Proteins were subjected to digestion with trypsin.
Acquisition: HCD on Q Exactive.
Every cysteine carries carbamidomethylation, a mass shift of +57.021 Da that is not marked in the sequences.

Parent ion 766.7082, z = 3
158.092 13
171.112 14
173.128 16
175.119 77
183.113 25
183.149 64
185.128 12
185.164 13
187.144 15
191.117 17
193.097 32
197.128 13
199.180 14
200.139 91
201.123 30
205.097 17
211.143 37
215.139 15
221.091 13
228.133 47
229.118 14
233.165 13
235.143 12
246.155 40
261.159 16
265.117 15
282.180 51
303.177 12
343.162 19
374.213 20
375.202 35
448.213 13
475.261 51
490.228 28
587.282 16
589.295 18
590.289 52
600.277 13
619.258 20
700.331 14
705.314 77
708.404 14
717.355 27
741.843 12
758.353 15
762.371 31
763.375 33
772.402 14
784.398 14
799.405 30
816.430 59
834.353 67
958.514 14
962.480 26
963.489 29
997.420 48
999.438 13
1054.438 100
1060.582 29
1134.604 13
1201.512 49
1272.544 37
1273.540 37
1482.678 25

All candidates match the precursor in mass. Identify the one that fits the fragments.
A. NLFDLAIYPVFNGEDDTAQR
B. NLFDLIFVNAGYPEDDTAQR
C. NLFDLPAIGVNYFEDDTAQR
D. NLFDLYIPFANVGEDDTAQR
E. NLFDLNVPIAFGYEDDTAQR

The peptide is NLFDLNVPIAFGYEDDTAQR (E).

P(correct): 99%
Peak identities: 158.092 [y1-NH3], 175.119 [y1], 183.149 [int(PI-CO)], 185.128 [int(IA)], 193.097 [int(GY-CO)], 197.128 [int(VP)], 200.139 [a2], 201.123 [int(DL-CO)], 205.097 [int(FG)], 211.143 [int(PI)], 221.091 [int(GY)], 228.133 [b2], 229.118 [int(DL)], 233.165 [int(LF-CO)], 261.159 [int(LF)], 282.180 [int(PIA)], 303.177 [y2], 343.162 [int(DLN)], 374.213 [y3], 375.202 [b3], 475.261 [y4], 490.228 [b4], 590.289 [y5], 700.331 [b6-NH3], 705.314 [y6], 717.355 [b6], 741.843 [y13^2], 816.430 [b7], 834.353 [y7], 997.420 [y8], 1054.438 [y9], 1201.512 [y10], 1272.544 [y11], 1273.540 [y11 iso1], 1482.678 [y13]